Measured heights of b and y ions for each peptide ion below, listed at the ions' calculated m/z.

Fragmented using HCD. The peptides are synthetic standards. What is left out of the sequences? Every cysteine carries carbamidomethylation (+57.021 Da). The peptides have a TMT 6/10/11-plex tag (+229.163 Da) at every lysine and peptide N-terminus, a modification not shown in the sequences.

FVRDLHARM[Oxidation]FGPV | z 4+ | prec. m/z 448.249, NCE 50
118.086 1 y1
215.139 20 y2
316.708 14 b3++
333.198 10 b6+++
356.877 2 b7+++
374.221 100 b4++
377.239 37 b1
408.910 25 b8+++
430.763 23 b5++
476.307 19 b2
499.293 39 b6++
534.811 24 b7++
747.435 4 b4
860.519 2 b5
997.578 2 b6
1068.615 2 b7

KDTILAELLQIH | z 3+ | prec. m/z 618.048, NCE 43
156.077 100 y1
269.161 11 y2
294.218 1 b1++
351.731 28 b2++
402.255 15 b3++
458.797 20 b4++
515.339 29 b5++
550.858 30 b6++
587.428 1 b1
615.379 54 b7++
671.921 9 b8++
702.455 2 b2
803.503 2 b3
916.587 2 b4
1029.671 2 b5
1100.708 2 b6
1229.751 3 b7

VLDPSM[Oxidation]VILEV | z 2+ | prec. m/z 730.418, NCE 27
247.129 10 y2
329.239 4 b1
360.213 29 y3
442.323 6 b2
473.297 4 y4
557.350 35 b3
741.434 8 b5
888.470 84 b6
987.538 100 b7
1100.622 61 b8
1213.706 27 b9

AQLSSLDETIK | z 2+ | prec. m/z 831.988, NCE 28
301.207 43 b1
376.276 100 y1
429.266 29 b2
489.360 14 y2
542.350 21 b3
590.407 36 y3
629.382 21 b4
719.450 93 y4
829.498 7 b6
834.477 36 y5
944.525 43 b7
947.561 14 y6
1034.593 21 y7
1073.568 21 b8
1121.625 57 y8
1174.615 14 b9
1234.709 29 y9
1362.768 14 y10

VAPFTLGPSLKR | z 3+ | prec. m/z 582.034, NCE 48
175.119 27 y1
266.692 1 y2++
323.234 1 y3++
329.239 64 b1
366.750 1 y4++
400.276 100 b2
415.276 4 y5++
443.787 5 y6++
497.328 6 b3
500.329 4 y7++
532.377 2 y2
550.853 3 y8++
624.387 4 y9++
644.397 22 b4
672.914 12 y10++
708.432 4 y11++
745.445 12 b5
829.546 8 y5
858.529 2 b6
886.567 15 y6
915.550 2 b7
999.651 6 y7
1100.699 7 y8
1247.767 3 y9
1344.820 3 y10
1415.857 1 y11

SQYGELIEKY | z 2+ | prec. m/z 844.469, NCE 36
317.202 58 b1
445.261 83 b2
539.339 78 y2
608.324 38 b3
665.346 25 b4
668.382 63 y3
753.932 30 b9++
781.466 36 y4
794.388 100 b5
894.550 30 y5
907.472 76 b6
1020.556 39 b7
1023.592 8 y6
1080.614 30 y7
1149.599 32 b8
1243.677 19 y8
1371.736 8 y9

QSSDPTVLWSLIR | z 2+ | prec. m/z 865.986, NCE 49
175.119 69 y1
288.203 12 y2
358.229 47 b1
401.287 7 y3
445.261 20 b2
488.319 9 y4
532.293 13 b3
647.320 100 b4
674.398 6 y5
744.373 4 b5
787.482 3 y6
845.420 21 b6
886.551 3 y7
944.489 10 b7
1057.573 4 b8
1084.651 30 y9

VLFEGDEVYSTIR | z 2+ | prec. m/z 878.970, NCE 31
175.119 37 y1
288.203 6 y2
329.239 100 b1
389.251 4 y3
442.323 58 b2
476.283 7 y4
589.391 25 b3
639.346 8 y5
718.434 30 b4
738.414 16 y6
775.455 3 b5
867.457 47 y7
890.482 39 b6
982.484 4 y8
1019.525 21 b7
1039.505 25 y9
1118.593 17 b8
1168.548 14 y10
1281.656 6 b9
1315.616 20 y11
1368.688 2 b10
1428.701 24 y12
1469.736 1 b11

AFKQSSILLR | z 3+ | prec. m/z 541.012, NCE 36
175.119 90 y1
301.207 20 b1
403.270 20 b3++
467.300 10 b4++
510.816 20 b5++
554.332 80 b6++
587.379 10 y8++
610.874 100 b7++
660.914 20 y9++
667.416 90 b8++
688.435 10 y6
723.958 40 b9++
816.494 10 y7

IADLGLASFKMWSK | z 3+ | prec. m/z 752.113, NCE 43
343.254 53 b1
376.276 31 y1
414.291 24 b2
463.308 41 y2
529.318 100 b3
569.346 7 y5++
642.402 16 b4
642.881 6 y6++
649.387 32 y3
686.397 9 y7++
699.424 33 b5
721.915 8 y8++
737.955 16 b10++
778.457 3 y9++
780.428 26 y4
803.476 7 b11++
806.968 6 y10++
812.508 18 b6
863.510 11 y11++
883.545 16 b7
896.515 3 b12++
921.023 4 y12++
956.542 7 y13++
970.577 7 b8
1117.646 3 b9
1137.685 4 y5
1284.754 2 y6
1371.786 3 y7
1442.823 2 y8

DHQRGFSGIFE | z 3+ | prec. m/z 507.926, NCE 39
148.060 41 y1
295.129 23 y2
305.661 1 b3++
345.197 29 b1
383.712 7 b4++
412.222 2 b5++
482.256 5 b2
485.756 5 b6++
520.762 7 y9++
529.272 11 b7++
557.783 100 b8++
610.315 2 b3
614.325 18 b9++
687.859 1 b10++
1114.559 7 b8

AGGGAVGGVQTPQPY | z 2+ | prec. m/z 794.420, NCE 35
182.081 11 y1
279.134 100 y2
301.207 10 b1
358.229 5 b2
415.250 5 b3
472.272 9 b4
504.245 4 y4
543.309 42 b5
642.377 39 b6
699.399 20 b7
756.420 76 b8
855.489 53 b9
983.547 29 b10
1084.595 11 b11
1309.706 3 b13